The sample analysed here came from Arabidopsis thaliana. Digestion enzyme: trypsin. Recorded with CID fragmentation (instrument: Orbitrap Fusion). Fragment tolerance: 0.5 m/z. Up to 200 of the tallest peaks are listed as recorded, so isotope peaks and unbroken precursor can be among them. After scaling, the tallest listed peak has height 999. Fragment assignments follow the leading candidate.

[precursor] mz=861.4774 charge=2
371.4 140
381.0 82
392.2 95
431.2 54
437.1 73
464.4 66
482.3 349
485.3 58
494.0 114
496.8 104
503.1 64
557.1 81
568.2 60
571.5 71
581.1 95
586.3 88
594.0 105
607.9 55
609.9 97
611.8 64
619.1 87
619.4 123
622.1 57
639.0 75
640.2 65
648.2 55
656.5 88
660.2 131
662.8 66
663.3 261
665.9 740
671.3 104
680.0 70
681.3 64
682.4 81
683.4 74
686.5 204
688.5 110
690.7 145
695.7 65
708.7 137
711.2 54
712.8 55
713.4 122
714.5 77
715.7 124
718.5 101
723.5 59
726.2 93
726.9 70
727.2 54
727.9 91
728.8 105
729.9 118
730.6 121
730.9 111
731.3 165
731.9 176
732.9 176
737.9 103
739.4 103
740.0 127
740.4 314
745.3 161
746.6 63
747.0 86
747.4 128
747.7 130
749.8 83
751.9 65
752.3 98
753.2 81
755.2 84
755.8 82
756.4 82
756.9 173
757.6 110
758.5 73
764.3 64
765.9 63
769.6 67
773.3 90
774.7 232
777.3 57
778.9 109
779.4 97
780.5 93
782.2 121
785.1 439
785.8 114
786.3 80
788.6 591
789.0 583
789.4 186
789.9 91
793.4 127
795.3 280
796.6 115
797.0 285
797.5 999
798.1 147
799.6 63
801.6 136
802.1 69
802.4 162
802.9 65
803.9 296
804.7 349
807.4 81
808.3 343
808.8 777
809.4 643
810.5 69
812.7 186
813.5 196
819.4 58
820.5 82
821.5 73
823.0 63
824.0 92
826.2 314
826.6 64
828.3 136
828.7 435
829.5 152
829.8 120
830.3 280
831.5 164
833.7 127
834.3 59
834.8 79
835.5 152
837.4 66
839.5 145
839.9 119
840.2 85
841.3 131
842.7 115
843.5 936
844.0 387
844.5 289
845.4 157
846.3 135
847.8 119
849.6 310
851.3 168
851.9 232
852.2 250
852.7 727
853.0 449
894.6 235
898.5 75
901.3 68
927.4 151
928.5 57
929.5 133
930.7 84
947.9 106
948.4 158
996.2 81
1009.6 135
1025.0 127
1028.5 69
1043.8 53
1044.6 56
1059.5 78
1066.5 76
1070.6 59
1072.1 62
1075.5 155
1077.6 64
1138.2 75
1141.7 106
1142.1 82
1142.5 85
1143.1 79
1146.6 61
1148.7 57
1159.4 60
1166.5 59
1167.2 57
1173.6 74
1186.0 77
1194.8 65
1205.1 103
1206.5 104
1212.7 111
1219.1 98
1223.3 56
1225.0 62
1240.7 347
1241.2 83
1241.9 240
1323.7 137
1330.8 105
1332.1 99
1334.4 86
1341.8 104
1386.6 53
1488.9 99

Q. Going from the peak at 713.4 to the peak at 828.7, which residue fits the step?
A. Measured gap 115.3 versus residue mass 115.0: a match to aspartate (D).

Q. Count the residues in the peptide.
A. The peptide is 15 residues long.

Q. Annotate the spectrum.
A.
ion	m/z
y4	482.3
y7	795.3
y8	894.6
y9	1009.6
y11	1194.8
y13²⁺	740.4
b6	713.4
b7	828.7
b9	1028.5
b10	1141.7
b11	1240.7
b12	1341.8
b13	1488.9
b14²⁺	788.6
a3	371.4
y12 or b12-H2O	1323.7
precursor-H2O²⁺	852.7
b7 iso1	829.5

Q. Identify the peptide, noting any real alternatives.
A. IEREGKDVTIVTFSK, probability 99%

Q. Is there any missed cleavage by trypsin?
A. The chain stayed uncut after R3 and K6, which makes 2.

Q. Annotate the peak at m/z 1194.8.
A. Ion y11 is the peak at m/z 1194.8: the last 11 residues (GKDVTIVTFSK), charge 1+.

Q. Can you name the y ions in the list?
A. y4, y7, y8, y9, y11 and y13.

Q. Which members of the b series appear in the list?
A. b6, b7, b9, b10, b11, b12, b13 and b14.